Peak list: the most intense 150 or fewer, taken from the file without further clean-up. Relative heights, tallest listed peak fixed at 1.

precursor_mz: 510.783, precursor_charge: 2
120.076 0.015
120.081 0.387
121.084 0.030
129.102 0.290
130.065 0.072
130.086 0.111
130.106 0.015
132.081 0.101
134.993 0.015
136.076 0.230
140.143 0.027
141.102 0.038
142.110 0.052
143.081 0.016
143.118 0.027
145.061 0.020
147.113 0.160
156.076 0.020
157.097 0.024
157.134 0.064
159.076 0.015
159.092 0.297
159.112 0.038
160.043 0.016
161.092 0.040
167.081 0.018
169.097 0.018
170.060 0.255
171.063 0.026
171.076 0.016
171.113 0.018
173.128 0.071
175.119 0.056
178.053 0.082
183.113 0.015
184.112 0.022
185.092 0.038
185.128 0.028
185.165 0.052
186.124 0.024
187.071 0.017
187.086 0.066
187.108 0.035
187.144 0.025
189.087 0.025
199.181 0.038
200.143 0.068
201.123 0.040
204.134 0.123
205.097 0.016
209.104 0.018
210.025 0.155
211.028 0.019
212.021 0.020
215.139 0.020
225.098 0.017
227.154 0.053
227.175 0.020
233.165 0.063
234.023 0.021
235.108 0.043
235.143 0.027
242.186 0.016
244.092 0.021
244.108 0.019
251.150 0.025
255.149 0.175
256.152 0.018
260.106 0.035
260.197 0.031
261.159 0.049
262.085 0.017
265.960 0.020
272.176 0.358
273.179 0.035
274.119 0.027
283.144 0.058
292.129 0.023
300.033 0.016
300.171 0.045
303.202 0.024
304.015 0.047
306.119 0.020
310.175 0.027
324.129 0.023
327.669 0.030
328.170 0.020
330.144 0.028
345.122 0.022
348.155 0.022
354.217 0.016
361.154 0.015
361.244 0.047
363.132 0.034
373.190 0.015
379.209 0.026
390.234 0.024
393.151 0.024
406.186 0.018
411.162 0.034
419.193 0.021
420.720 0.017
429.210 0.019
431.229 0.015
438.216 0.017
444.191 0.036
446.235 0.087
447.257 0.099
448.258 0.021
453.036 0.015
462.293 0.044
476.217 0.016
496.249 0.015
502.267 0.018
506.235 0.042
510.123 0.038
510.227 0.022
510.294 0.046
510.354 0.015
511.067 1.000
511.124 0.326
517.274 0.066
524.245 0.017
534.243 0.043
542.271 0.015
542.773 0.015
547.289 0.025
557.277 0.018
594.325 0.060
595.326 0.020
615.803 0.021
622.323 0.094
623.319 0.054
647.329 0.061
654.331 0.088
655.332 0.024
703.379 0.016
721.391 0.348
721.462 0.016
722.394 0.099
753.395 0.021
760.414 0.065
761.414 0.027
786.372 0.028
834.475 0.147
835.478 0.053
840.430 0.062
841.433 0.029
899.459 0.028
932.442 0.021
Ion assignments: 147.113 y1 +K, 260.197 y2 +L, 361.244 y3 +T, 462.293 y4 +T, 622.323 y5 +C(+57.02), 721.391 y6 +V, 834.475 y7 +I, 300.171 b2 +WI, 129.102 y1-H2O, 130.086 y1-NH3, 242.186 y2-H2O, 703.379 y6-H2O, 272.176 a2, 502.267 prec-NH3++, 345.122 int. C(+57.02)TT-H2O, 361.154 int. VC(+57.02)T, 363.132 int. C(+57.02)TT, 373.190 int. IVC(+57.02), 476.217 int. C(+57.02)TTL, 159.092 imm(W), 130.106 y1-H2O isotope, 273.179 a2 isotope, 722.394 y6 isotope, 835.478 y7 isotope
ID: WIVC(+57.02)TTLK
Match confidence: confident, 99%
Runners-up: none found
Mods: carbamidomethylation on C4 | Molecular formula: C47H77N11O12S | Share of listed intensity explained: 26% | Backbone bonds with an ion: 7 of 7 | Observed mass: 1019.551 Da | Order not fixed by the main ion series: none

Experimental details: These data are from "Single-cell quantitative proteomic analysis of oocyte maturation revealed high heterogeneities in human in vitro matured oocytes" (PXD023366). The biological source of the sample is Homo sapiens. The sample: material: oocyte (single cell); time: germinal vesicle stage; treatment: none (immature). Protease: trypsin. Spectra from Q Exactive HF, fragmentation method HCD.